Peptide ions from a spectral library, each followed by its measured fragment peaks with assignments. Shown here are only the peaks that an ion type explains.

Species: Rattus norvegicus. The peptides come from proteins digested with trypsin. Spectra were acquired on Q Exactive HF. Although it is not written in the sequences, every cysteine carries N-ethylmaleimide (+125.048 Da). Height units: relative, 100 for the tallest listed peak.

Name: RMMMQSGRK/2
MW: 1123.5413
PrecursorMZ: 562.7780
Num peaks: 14
84.081 18 imm(K-NH3)
112.087 9 imm(R-NH3)
129.102 37 y1-H2O
130.086 8 y1-NH3
147.113 12 y1
489.724 24 b8^2
550.227 5 b4
553.772 21 parent-H2O^2
554.264 100 parent-NH3^2
678.288 7 b5
706.364 5 y6
822.346 9 b7
837.406 7 y7
968.443 12 y8
Estimated confidence: very high, 99%

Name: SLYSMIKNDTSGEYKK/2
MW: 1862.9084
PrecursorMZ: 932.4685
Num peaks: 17
129.102 100 y1-H2O
130.086 15 y1-NH3
136.075 64 imm(Y)
147.113 30 y1
173.128 31 a2
201.122 30 b2
275.207 13 y2
364.185 14 b3
438.268 15 y3
451.217 15 b4
564.244 13 b5-H2O
750.867 19 y13^2
832.398 22 y14^2
923.448 24 parent-H2O^2
1041.488 37 y9
1169.579 43 y10
1282.653 23 y11
Estimated confidence: high, 90%

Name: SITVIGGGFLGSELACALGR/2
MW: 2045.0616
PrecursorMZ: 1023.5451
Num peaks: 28
173.128 23 a2
175.119 7 y1
183.112 4 b2-H2O
201.123 31 b2
232.140 10 y2
284.160 48 b3-H2O
302.171 34 b3
345.223 4 y3
373.246 5 a4
383.228 57 b4-H2O
401.239 20 b4
416.261 5 y4
496.312 4 b5-H2O
644.318 11 y5
667.377 4 b8-H2O
814.437 4 b9-H2O
828.437 11 y7
957.480 7 y8
1044.510 12 y9
1101.534 52 y10
1214.618 29 y11
1361.685 11 y12
1418.705 16 y13
1475.734 30 y14
1514.733 4 y15-H2O
1532.751 100 y15
1645.836 38 y16
1744.890 4 y17
Estimated confidence: high, 90%

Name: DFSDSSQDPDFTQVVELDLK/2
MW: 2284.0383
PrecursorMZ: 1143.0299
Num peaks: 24
216.097 27 internal SQ
235.107 41 a2
244.092 14 internal QD
260.197 30 y2
263.102 29 b2
272.086 11 internal SDS-H2O
290.097 13 internal SDS
331.125 12 internal SQD
332.122 11 b3-H2O
350.135 15 b3
375.223 24 y3
465.161 15 b4
488.305 22 y4
534.180 14 b5-H2O
552.193 19 b5
617.350 35 y5
621.213 13 b6-H2O
688.334 14 internal PDFTQV
716.421 34 y6
815.490 22 y7
943.538 10 y8
1044.603 19 y9
1403.740 100 y12
1518.766 30 y13
Estimated confidence: very high, 99%

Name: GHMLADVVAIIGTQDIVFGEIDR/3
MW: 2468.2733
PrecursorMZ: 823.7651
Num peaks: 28
175.119 39 y1
195.088 18 b2
201.122 25 internal DI-CO
229.118 11 internal DI
230.114 17 internal TQ
244.093 14 internal QD
326.126 13 b3
362.675 10 b7^2
402.162 10 internal GTQD
403.229 12 y3
412.208 22 b8^2
439.212 13 b4
447.727 23 b9^2
589.293 48 y5
625.268 16 b6
724.342 51 b7
736.361 69 y6
835.425 68 y7
894.447 100 b9
948.513 31 y8
1007.532 51 b10
1063.542 52 y9
1120.622 15 b11
1191.598 22 y10
1292.650 19 y11
1331.642 24 y12-H2O
1349.667 64 y12
1462.749 22 y13
Estimated confidence: very high, 99%

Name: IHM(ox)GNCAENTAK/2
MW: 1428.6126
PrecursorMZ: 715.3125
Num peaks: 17
110.071 33 imm(H)
129.102 36 y1-H2O
130.086 19 y1-NH3
147.113 28 y1
218.150 14 y2
223.155 23 a2
251.149 100 b2
334.188 13 b3-CH4SO
398.183 13 b3
433.237 13 y4
562.286 7 y5
626.768 40 y11-CH4SO^2
658.768 36 y11^2
683.316 26 parent-CH4SO^2
1032.423 29 y9
1115.473 47 y10-CH4SO
1179.475 23 y10
Estimated confidence: very high, 99%